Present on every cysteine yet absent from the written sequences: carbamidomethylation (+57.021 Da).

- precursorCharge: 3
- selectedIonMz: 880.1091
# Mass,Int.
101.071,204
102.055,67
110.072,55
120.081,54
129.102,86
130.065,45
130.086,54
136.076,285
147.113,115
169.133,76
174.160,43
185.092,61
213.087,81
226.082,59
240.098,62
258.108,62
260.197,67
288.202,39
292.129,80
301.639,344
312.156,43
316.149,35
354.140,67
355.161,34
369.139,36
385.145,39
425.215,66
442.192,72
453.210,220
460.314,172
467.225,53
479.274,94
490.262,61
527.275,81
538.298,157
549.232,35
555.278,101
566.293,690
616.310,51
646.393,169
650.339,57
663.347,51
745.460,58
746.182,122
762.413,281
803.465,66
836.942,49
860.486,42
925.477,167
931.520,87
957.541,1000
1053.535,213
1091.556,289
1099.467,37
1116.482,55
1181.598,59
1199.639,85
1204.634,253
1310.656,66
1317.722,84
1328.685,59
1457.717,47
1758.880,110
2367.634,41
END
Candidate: VSEHIPVYQQEENQPDVWSLLK - 99%
Elemental formula: C119H180N30O38
Precursor error: -0.8 ppm
Backbone bonds with an ion: 17 of 21
Observed mass: 2637.305 Da
Order taken from the database: V1-E3, N13-Q14, S19-L20
Peak annotations: immonium Q = 101.071, immonium E = 102.055, immonium H = 110.072, y1-H2O = 129.102, y1-NH3 = 130.086, immonium Y = 136.076, y1 = 147.113, int. PD-CO = 185.092, int. PD = 213.087, int. QE-H2O = 240.098, int. QE = 258.108, y2 = 260.197, int. YQ = 292.129, int. PDV = 312.156, b3 = 316.149, int. SEH = 354.140, a4 = 425.215, b4 = 453.210, y4 = 460.314, int. SEHI = 467.225, y8++ = 479.274, b9++ = 527.275, a5 = 538.298, int. YQQE = 549.232, b5 = 566.293, int. PVYQQ = 616.310, y5 = 646.393, b6 = 663.347, y6 = 745.460, b7 = 762.413, y7 = 860.486, b8 = 925.477, y8 = 957.541, b9 = 1053.535, b10 = 1181.598, y10 = 1199.639, y11 = 1328.685, y12 = 1457.717

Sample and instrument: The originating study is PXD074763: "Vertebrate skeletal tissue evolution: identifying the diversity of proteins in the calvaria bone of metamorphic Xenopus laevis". The sample derives from Xenopus laevis. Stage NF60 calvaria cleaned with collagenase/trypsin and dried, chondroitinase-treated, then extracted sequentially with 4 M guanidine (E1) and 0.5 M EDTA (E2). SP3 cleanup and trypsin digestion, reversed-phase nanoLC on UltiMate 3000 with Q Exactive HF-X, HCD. Sample conditions: material: calvaria bone (frontoparietal); time: stage NF60 (metamorphic tadpole). Digestion of the proteins employed trypsin. Spectra were acquired on Q Exactive HF-X. Fragments with a clear isotope pattern were recalculated as singly charged ions.